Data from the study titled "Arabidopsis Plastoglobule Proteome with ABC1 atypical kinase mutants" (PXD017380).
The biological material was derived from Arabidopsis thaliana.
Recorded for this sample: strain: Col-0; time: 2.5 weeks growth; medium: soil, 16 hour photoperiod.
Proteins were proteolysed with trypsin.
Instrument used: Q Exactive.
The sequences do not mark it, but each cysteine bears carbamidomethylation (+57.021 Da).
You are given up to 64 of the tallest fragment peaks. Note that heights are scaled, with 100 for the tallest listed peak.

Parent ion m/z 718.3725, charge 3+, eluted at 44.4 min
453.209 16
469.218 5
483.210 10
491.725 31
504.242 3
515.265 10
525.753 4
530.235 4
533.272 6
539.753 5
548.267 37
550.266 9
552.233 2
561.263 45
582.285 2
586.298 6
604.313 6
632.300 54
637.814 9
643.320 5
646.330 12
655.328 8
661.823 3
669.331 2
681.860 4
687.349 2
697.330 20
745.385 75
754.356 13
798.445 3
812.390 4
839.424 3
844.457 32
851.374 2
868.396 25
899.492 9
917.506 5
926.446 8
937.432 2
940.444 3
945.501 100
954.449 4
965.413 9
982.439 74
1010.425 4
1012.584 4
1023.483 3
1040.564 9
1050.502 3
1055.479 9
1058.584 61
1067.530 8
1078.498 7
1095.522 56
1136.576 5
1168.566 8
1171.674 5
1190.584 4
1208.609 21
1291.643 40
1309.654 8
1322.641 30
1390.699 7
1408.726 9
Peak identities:
- y4, 504.242
- y5 +G, 561.263
- y6 +A, 632.300
- y7 +I, 745.385
- y8 +V, 844.457
- y9 +T, 945.501
- y10 +L, 1058.584
- y11 +L, 1171.674
- b4, 453.209
- b5 +P, 550.266
- b6 +F, 697.330
- b7 +G, 754.356
- b8 +N, 868.396
- b9 +N, 982.439
- b9²⁺, 491.725
- b10 +L, 1095.522
- b10²⁺, 548.267
- b11 +L, 1208.609
- b12 +T, 1309.654
- b12²⁺, 655.328
- b13 +V, 1408.726
- b8-NH3, 851.374
- b9-NH3, 965.413
- b9-NH3²⁺, 483.210
- b10-NH3, 1078.498
- b10-NH3²⁺, 539.753
- b12-H2O, 1291.643
- b12-H2O²⁺, 646.330
- a6, 669.331
- a9, 954.449
- a10, 1067.530
- PFGNN internal, 530.235
- PFGNNL internal, 643.320
Peptide candidates:
  HLSDPFGNNLLTVIAGT[+27.9949]AER - 0.85
Modified residues: formylation on T17
Calculated mass: 2152.0913 Da
Explained intensity: 82%
Cleavages seen: 13 of 19
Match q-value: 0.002
Measured neutral mass: 2152.096 Da
Order not shown by the fragments: H1-D4, T17-R20